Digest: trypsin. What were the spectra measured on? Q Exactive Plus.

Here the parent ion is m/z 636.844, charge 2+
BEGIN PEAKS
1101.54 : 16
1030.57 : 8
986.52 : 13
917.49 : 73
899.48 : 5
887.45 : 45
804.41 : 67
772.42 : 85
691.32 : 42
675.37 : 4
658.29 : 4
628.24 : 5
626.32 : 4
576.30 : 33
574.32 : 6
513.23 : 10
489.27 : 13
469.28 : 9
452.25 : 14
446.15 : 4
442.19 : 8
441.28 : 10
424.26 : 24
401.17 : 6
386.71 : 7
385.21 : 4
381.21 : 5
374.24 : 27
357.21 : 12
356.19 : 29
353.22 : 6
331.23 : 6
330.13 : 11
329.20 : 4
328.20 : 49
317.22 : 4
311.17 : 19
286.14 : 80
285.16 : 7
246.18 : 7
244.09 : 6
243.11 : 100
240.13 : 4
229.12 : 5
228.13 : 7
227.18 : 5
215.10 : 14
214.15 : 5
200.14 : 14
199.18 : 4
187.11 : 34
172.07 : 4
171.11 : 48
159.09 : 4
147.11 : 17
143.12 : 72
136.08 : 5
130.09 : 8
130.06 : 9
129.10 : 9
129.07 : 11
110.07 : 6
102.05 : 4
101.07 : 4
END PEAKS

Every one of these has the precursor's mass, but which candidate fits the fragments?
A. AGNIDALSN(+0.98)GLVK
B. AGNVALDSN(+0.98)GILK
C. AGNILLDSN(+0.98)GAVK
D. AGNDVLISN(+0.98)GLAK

AGNILLDSN(+0.98)GAVK, labeled C. Series b and y, matched ions: 7 for A, 4 for B, 14 for C and 5 for D.

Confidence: 99%
Peak annotations: 147.11 -> y1, 246.18 -> y2, 317.22 -> y3, 374.24 -> y4, 489.27 -> y5, 576.30 -> y6, 691.32 -> y7, 804.41 -> y8, 917.49 -> y9, 1030.57 -> y10, 129.07 -> b2, 243.11 -> b3, 356.19 -> b4, 469.28 -> b5, 129.10 -> y1-H2O, 130.09 -> y1-NH3, 357.21 -> y4-NH3, 899.48 -> y9-H2O, 452.25 -> b5-NH3, 101.07 -> a2, 328.20 -> a4, 441.28 -> a5, 143.12 -> internal AV-CO, 171.11 -> internal AV, 172.07 -> internal GN, 199.18 -> internal IL-CO, 200.14 -> internal NI-CO, 227.18 -> internal IL, 228.13 -> internal NI, 229.12 -> internal LD, 285.16 -> internal GNI